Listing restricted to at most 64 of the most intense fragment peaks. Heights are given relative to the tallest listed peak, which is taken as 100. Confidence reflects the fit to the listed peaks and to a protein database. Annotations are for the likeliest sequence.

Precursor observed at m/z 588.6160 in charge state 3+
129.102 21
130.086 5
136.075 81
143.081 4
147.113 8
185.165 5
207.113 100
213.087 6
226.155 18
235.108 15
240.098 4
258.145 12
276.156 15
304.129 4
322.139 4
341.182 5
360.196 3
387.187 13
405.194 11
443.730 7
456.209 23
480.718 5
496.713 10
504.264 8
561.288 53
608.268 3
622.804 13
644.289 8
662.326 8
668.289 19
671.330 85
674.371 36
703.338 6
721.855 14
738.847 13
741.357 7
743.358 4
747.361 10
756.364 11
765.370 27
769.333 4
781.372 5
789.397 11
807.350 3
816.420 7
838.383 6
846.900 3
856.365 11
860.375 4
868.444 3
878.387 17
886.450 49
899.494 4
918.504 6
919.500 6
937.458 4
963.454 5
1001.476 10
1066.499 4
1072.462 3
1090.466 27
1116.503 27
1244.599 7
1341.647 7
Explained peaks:
129.102 y1-H2O+
130.086 y1-NH3+
136.075 imm(Y)
147.113 y1+
207.113 a2+
213.087 int DP
226.155 int PK
235.108 b2+
258.145 y2-H2O+
276.156 y2+
304.129 b3-H2O+
322.139 b3+
341.182 int PKD
387.187 y3-H2O+
405.194 y3+
443.730 y8++
456.209 int PKDD
504.264 y4+
561.288 y5+
622.804 y11++
662.326 y12-H2O++
668.289 int PKDDPD
671.330 y12++
674.371 y6+
721.855 y13++
756.364 y14-H2O++
765.370 y14++
789.397 y7+
838.383 y15-NH3++
846.900 y15++
860.375 b8-H2O+
868.444 y8-H2O+
878.387 b8+
886.450 y8+
1001.476 y9+
1072.462 b10-H2O+
1090.466 b10+
1116.503 y10+
1244.599 y11+
1341.647 y12+
Matches: {"AYSTPKDDPDLGVEEK": "99%"}
Calculated mass: 1762.8261 Da
Backbone bonds with an ion: 15 of 15
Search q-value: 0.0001
Taxon: Pisum sativum
Order not fixed by the main ion series: none

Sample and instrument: Organism(s): Lathyrus oleraceus. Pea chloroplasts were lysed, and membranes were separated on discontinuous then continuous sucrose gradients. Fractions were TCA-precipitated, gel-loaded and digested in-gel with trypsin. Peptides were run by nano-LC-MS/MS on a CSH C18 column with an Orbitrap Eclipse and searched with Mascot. The sample: material: chloroplast membrane fraction; extract: sucrose gradient membrane fraction, in-gel tryptic digest. Cleavage enzyme: trypsin. Note that the instrument was Orbitrap Eclipse.